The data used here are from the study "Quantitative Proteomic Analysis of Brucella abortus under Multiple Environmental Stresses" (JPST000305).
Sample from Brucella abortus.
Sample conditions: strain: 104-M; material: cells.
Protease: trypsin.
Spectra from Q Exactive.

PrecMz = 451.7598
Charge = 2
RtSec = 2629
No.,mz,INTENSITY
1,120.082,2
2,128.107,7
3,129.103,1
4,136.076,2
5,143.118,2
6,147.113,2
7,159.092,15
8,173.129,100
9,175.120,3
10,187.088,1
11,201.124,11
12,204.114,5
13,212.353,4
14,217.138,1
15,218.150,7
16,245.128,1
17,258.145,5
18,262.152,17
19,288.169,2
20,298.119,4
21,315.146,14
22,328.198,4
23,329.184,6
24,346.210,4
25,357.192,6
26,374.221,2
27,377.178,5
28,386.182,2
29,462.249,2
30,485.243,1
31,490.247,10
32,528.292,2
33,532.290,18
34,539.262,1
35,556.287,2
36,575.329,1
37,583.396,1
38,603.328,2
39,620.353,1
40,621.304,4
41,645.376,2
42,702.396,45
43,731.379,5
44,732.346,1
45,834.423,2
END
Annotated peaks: [(147.113, "y1"), (218.150, "y2"), (346.210, "y3"), (532.290, "y4"), (645.376, "y5"), (702.396, "y6"), (201.124, "b2"), (258.145, "b3"), (129.103, "y1-H2O"), (328.198, "y3-H2O"), (329.184, "y3-NH3"), (173.129, "a2"), (315.146, "int WQ"), (357.192, "int GIW"), (386.182, "int WQA"), (159.092, "Imm-W")]
Likeliest peptide: SIGIWQAK
Est. probability: 99%
Mass error: +3.2 ppm
Explained intensity: 72%
Bond coverage: 6 of 7
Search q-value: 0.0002
Protein: Hypothetical transglycosylase (BruAb1_0031, Q57FY3)
Observed mass: 901.505 Da
Order not shown by the fragments: S1-I2
Looks chimeric with: FRGELQMLDSR/3 at m/z 451.23, with y1 175.120, y2 262.152, y3 377.178, b4 490.247, b5 603.328, y5 621.304